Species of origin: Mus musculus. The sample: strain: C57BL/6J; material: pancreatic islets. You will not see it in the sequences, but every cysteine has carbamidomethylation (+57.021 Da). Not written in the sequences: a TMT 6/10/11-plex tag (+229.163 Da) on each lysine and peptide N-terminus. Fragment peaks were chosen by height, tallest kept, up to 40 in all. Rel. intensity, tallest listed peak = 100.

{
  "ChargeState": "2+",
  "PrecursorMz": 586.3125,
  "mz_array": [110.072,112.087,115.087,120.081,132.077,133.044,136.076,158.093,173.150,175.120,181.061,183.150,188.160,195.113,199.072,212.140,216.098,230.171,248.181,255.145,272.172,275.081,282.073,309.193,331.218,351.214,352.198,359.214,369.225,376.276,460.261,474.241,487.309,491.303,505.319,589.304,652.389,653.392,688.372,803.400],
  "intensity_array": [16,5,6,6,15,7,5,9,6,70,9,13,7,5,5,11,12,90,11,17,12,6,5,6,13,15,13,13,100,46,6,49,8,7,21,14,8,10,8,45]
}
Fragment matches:
175.120: y1 +R
272.172: y2 +P
369.225: y3 +P
359.214: b1 +E
474.241: b2 +N(+0.98)
688.372: b4 +IT
803.400: b5 +D
158.093: y1-NH3
255.145: y2-NH3
351.214: y3-H2O
352.198: y3-NH3
331.218: a1
195.113: int(PP)
112.087: imm. R-NH3
230.171: cleaved tag
Putative peptide: EN(+0.98)ITDPPR
Confidence: very strong
Precursor mass error: +1.8 ppm | Share of listed intensity explained: 64% | Organism: Mus musculus | Neutral mass: 1170.610 Da | Order taken from the database: I3-T4